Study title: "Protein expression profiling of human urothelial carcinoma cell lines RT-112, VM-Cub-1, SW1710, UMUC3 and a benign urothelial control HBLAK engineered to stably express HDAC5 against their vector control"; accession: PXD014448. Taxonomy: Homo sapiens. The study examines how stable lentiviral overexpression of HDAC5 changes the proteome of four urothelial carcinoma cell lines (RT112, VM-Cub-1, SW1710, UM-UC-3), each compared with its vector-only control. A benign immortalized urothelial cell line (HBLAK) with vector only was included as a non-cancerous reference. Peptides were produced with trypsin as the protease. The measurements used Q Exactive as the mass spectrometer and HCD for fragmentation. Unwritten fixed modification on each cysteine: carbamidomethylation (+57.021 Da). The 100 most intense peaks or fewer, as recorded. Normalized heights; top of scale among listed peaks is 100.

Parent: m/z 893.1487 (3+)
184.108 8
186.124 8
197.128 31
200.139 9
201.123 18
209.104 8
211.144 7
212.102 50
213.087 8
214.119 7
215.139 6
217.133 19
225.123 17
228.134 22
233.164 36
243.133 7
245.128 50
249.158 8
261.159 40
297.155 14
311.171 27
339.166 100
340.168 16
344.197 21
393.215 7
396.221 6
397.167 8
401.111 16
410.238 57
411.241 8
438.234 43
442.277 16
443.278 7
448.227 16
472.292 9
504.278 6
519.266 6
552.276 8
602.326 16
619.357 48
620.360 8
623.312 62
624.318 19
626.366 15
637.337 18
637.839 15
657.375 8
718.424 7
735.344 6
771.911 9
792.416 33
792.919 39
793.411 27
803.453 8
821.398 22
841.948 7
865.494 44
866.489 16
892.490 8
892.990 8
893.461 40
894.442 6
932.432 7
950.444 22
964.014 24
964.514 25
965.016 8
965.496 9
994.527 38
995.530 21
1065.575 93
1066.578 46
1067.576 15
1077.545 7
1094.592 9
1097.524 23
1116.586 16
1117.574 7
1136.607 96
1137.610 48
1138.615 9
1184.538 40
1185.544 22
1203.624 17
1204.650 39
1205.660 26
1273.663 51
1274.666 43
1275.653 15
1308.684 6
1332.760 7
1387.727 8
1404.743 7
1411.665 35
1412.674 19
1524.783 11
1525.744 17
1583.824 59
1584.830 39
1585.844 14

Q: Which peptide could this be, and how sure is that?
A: [-17.0265]-QLNVNAKPFVPNVHAAEFVPSFLR - 99%

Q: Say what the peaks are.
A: 339.166 (b3) | 1136.607 (y10) | 1065.575 (y9) | 623.312 (b6) | 1583.824 (y14) | 410.238 (a4) | 1273.663 (y11) | 245.128 (int(PF)) | 212.102 (int(PN)) | 619.357 (y5) | 1137.610 (y10 13C) | 1066.578 (y9 13C) | 865.494 (y7) | 1274.666 (y11 13C) | 438.234 (b4) | 792.919 (y14 2+ 13C) | 1584.830 (y14 13C) | 994.527 (y8) | 792.416 (y14 2+) | 197.128 (a2) | 311.171 (a3) | 964.014 (y17 2+) | 228.134 (int(LN)) | 344.197 (int(PFV)) | 995.530 (y8 13C) | 624.318 (b6 13C) | 217.133 (int(PF-CO)) | 637.337 (y11 2+) | 225.123 (b2) | 340.168 (b3 13C) | 602.326 (y5-NH3) | 448.227 (int(PNVH)) | 1067.576 (y9 13C2) | 637.839 (y11 2+ 13C) | 1585.844 (y14 13C2) | 1524.783 (b14-NH3) | 200.139 (int(AK)) | 472.292 (int(KPFV)) | 1094.592 (b10) | 1138.615 (y10 13C2) | 620.360 (y5 13C) | 209.104 (int(HA)) | 186.124 (int(NV-CO)) | 552.276 (b5) | 184.108 (int(PN-CO)) | 1387.727 (b13-NH3) | 411.241 (a4 13C) | 841.948 (y15 2+) | 718.424 (y6) | 214.119 (int(NV)) | 1404.743 (b13) | 519.266 (int(PNVHA))
Further peaks fit a co-eluting peptide: LFIGGLSFETTDESLR, charge 2, m/z 892.95; its peaks: 261.159 (b2) | 504.278 (y4) | 821.398 (y7) | 950.444 (y8) | 964.514 (b9) | 1184.538 (y10) | 1411.665 (y13)